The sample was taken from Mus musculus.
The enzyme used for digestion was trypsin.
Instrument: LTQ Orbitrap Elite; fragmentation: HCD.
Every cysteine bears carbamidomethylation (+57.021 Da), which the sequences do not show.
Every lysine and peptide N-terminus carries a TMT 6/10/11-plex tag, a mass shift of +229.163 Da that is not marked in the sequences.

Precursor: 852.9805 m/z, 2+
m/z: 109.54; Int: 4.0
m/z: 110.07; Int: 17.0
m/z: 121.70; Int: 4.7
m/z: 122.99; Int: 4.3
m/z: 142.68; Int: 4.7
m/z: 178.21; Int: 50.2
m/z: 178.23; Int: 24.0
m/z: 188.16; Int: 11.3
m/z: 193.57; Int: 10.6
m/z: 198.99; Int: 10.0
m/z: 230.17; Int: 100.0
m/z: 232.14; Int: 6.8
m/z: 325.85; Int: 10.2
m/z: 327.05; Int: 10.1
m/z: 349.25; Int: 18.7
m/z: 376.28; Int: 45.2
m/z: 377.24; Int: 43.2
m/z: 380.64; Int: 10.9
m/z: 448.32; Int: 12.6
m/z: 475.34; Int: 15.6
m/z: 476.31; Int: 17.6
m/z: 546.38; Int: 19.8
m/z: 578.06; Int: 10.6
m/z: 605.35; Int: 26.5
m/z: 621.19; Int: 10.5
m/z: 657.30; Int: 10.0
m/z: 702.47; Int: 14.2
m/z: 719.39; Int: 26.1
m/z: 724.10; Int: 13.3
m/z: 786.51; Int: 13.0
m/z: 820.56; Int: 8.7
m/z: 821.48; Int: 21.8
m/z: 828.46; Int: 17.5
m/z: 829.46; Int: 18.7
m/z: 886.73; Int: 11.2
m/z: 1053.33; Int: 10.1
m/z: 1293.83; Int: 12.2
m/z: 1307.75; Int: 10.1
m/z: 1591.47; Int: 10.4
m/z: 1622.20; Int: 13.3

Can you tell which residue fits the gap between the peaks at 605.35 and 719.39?
The peaks are 114.04 apart, matching asparagine (N) with residue mass 114.04.

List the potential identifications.
FVENHM[Oxidation]GVAVK
ID confidence: high, 99%
Other contenders: none in contention

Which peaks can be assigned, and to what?
110.07 is H immonium | 230.17 is cleaved tag | 349.25 is a1 | 376.28 is y1 | 377.24 is b1 | 448.32 is a2 | 475.34 is y2 | 476.31 is b2 | 546.38 is y3 | 605.35 is b3 | 702.47 is y5 | 719.39 is b4

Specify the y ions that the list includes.
y1, y2, y3 and y5.

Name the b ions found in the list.
b1, b2, b3 and b4.